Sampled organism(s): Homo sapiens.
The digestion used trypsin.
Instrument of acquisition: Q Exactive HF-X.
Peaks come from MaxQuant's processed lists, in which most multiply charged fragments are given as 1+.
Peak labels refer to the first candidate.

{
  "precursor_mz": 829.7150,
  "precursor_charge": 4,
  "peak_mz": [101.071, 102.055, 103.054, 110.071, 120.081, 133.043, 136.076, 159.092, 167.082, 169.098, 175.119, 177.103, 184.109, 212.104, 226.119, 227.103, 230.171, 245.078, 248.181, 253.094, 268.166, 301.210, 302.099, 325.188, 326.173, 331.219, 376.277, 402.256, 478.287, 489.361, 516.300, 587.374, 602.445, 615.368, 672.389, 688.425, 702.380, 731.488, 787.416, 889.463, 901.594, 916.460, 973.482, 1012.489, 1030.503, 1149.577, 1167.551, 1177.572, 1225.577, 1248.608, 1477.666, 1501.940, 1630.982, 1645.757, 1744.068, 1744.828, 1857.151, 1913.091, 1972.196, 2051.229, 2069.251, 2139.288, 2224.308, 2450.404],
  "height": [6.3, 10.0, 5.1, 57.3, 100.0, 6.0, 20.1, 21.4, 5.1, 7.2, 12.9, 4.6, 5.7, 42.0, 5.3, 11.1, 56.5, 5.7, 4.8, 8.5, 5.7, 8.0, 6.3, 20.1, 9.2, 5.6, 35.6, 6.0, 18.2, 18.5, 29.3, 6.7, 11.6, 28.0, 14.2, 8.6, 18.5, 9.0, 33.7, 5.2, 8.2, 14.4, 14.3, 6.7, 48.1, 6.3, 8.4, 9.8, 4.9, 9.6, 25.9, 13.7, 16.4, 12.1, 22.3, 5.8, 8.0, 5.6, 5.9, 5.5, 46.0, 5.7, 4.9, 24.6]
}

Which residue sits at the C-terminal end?
Lysine (K)

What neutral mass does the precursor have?
Multiplying (m/z − 1.00728) by 4 gives a neutral mass of 3314.831 Da.

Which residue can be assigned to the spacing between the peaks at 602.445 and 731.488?
Observed 129.043, residue mass 129.043, matched to glutamate (E).

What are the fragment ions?
102.055 -> immonium E, 120.081 -> immonium F, 169.098 -> AP internal, 184.109 -> PN-28 internal, 212.104 -> PN internal, 230.171 -> cleaved tag, 245.078 -> DE internal, 301.210 -> b1, 302.099 -> GDE internal, 325.188 -> PNI internal, 376.277 -> y1, 402.256 -> b2, 489.361 -> y2, 516.300 -> b3, 587.374 -> a4, 602.445 -> y3, 615.368 -> b4, 672.389 -> b5, 731.488 -> y4, 787.416 -> b6, 901.594 -> y6, 916.460 -> b7, 973.482 -> b8, 1012.489 -> b9-18, 1030.503 -> b9, 1149.577 -> a10, 1177.572 -> b10, 1248.608 -> b11, 1501.940 -> y9, 1630.982 -> y10, 1744.068 -> y11, 1857.151 -> y12, 2051.229 -> y14-17, 2139.288 -> y15

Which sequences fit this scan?
[TMT6plex]-ATNVGDEGGFAPNILENK[TMT6plex]EGLELLK[TMT6plex]
Conf.: 0.99

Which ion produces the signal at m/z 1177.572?
The identity of the m/z 1177.572 peak is b10: the first 10 residues (ATNVGDEGGF), charge 1+.

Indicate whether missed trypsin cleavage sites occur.
It contains 1, located after K18.

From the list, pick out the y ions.
y1, y2, y3, y4, y6, y9, y10, y11, y12 and y15.

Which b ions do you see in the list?
b1, b2, b3, b4, b5, b6, b7, b8, b9, b10 and b11.